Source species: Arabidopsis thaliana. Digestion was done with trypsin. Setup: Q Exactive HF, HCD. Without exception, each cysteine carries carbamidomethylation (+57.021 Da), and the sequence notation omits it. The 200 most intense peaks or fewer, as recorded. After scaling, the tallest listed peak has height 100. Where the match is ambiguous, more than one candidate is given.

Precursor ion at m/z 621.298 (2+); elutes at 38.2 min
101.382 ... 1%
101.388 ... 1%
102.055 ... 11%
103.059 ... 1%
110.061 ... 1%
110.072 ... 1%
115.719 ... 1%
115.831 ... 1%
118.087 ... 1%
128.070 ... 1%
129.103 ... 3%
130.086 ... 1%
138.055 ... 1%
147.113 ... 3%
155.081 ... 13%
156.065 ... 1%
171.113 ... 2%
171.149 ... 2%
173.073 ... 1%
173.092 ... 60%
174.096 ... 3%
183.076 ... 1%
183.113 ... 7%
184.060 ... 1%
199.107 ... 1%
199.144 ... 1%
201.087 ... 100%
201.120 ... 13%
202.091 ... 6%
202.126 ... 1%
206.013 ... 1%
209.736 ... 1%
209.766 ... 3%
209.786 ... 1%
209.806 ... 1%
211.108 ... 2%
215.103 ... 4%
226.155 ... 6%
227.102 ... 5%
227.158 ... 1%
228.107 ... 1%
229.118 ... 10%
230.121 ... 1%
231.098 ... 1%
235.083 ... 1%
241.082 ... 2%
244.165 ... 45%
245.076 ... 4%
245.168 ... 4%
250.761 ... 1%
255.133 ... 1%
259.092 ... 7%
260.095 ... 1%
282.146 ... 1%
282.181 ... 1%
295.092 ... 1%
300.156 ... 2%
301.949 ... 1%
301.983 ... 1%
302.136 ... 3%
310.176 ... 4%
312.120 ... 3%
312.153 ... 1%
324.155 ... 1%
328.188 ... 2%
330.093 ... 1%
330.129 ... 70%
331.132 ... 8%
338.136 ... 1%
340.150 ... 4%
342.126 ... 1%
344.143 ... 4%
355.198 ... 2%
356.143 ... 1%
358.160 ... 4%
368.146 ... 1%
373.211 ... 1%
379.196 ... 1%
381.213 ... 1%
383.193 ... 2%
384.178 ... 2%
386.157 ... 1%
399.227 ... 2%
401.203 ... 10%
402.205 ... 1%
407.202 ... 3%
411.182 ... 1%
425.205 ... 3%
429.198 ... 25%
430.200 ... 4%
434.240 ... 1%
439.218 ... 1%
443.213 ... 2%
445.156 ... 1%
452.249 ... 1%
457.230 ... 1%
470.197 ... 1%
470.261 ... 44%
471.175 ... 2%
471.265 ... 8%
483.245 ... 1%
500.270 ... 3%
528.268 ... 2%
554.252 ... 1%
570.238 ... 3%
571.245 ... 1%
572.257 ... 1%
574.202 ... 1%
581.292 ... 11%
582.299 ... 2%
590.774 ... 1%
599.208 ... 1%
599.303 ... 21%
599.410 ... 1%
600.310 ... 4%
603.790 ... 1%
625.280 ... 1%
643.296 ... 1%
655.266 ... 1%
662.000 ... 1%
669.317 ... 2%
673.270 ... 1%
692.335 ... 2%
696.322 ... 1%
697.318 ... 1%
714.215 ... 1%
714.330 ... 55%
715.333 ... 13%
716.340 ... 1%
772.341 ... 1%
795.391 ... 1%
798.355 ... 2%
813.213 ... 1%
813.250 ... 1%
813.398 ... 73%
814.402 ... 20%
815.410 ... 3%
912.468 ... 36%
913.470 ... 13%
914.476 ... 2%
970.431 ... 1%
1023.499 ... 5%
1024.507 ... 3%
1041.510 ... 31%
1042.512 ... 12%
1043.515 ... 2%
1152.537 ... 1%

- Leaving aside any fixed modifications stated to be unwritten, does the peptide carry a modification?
  No modifications to list.

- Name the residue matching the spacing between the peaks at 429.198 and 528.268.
  Gap of 99.070 observed, consistent with residue mass 99.068 for valine (V).

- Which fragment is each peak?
  Imm-E at 102.055; Imm-E+i at 103.059; y1-H2O at 129.103; y1-NH3 at 130.086; y1 at 147.113; int(VV-CO) at 171.149; a2 at 173.092; a2+i at 174.096; b2-H2O at 183.076; int(EP-CO) at 199.107; int(VV) at 199.144; b2 at 201.087; b2+i at 202.091; int(EV-H2O) at 211.108; int(VD) at 215.103; y2-H2O at 226.155; int(EP) at 227.102; y2-H2O+i at 227.158; int(EP)+i at 228.107; int(EV) at 229.118; int(EV)+i at 230.121; int(EE-CO) at 231.098; int(EE-H2O) at 241.082; y2 at 244.165; int(DE) at 245.076; y2+i at 245.168; int(EE) at 259.092; int(EE)+i at 260.095; y5²⁺ at 300.156; a3 at 302.136; int(EVV-H2O) at 310.176; b3-H2O at 312.120; int(PEP) at 324.155; int(EVV) at 328.188; b3 at 330.129; b3+i at 331.132; int(EPE-H2O) at 338.136; int(EEV-H2O) at 340.150; int(DEP) at 342.126; int(VDE) at 344.143; y3-H2O at 355.198; int(EPE) at 356.143; int(EEV) at 358.160; y3 at 373.211; a4 at 401.203; a4+i at 402.205; y7²⁺ at 407.202; b4 at 429.198; b4+i at 430.200; int(EVVD) at 443.213; y4-H2O at 452.249; int(EEVV) at 457.230; y4 at 470.261; int(DEPE) at 471.175; y4+i at 471.265; a5 at 500.270; b5 at 528.268; y5-H2O at 581.292; y5-H2O+i at 582.299; y5 at 599.303; y5+i at 600.310; b6-H2O at 625.280; b6 at 643.296; y6-H2O at 696.322; y6 at 714.330; y6+i at 715.333; y6+2i at 716.340; b7 at 772.341; y7-H2O at 795.391; y7 at 813.398; y7+i at 814.402; y7+2i at 815.410; y8 at 912.468; y8+i at 913.470; y8+2i at 914.476; y9-H2O at 1023.499; y9-H2O+i at 1024.507; y9 at 1041.510; y9+i at 1042.512; y9+2i at 1043.515; y10-H2O at 1152.537

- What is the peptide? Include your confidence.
  AEEVVDEPEPK (0.99)

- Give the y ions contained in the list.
  y1, y2, y3, y4, y5, y6, y7, y8 and y9.

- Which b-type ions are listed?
  b2, b3, b4, b5, b6 and b7.

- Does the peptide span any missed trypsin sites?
  Missed sites: 0.